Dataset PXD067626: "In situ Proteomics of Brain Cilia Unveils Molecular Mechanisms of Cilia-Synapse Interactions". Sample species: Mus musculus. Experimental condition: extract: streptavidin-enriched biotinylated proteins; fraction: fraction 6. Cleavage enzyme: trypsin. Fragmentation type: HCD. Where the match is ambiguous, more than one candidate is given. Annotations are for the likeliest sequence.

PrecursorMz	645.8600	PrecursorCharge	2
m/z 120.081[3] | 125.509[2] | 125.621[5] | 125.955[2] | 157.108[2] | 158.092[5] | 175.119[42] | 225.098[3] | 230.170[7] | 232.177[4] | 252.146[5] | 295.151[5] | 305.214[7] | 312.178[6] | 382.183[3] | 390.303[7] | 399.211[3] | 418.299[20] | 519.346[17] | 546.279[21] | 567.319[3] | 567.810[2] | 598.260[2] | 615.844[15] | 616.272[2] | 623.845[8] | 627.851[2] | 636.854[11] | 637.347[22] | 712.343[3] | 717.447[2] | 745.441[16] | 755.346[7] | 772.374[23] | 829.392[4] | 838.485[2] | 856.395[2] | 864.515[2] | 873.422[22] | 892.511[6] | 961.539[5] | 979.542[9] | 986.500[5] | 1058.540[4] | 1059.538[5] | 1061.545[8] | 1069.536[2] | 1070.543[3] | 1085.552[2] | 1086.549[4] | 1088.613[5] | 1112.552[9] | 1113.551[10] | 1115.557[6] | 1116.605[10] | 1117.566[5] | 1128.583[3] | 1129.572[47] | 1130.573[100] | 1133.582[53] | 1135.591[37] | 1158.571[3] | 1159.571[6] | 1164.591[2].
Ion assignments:
175.119	y1+ +R
312.178	y2+ +H
399.211	y3+ +S
546.279	y4+ +F
772.374	y6+ +PE
873.422	y7+ +T
418.299	b1+ +(tmtpro)-L
519.346	b2+ +T
745.441	b4+ +PE
892.511	b5+ +F
979.542	b6+ +S
1116.605	b7+ +H
157.108	y1-H2O+
158.092	y1-NH3+
295.151	y2-NH3+
382.183	y3-NH3+
755.346	y6-NH3+
856.395	y7-NH3+
961.539	b6-H2O+
390.303	a1+
717.447	a4+
864.515	a5+
1088.613	a7+
636.854	parent-H2O++
637.347	parent-NH3++
598.260	int PEFSH
120.081	Imm-F
305.214	whole tag
Ranking: {"(tmtpro)-LTPEFSHR": "firm"}
Mods: a TMTpro tag on the N-terminus
Calculated mass: 1289.7053 Da
Error: +0.1 ppm
Share of listed intensity explained: 43%
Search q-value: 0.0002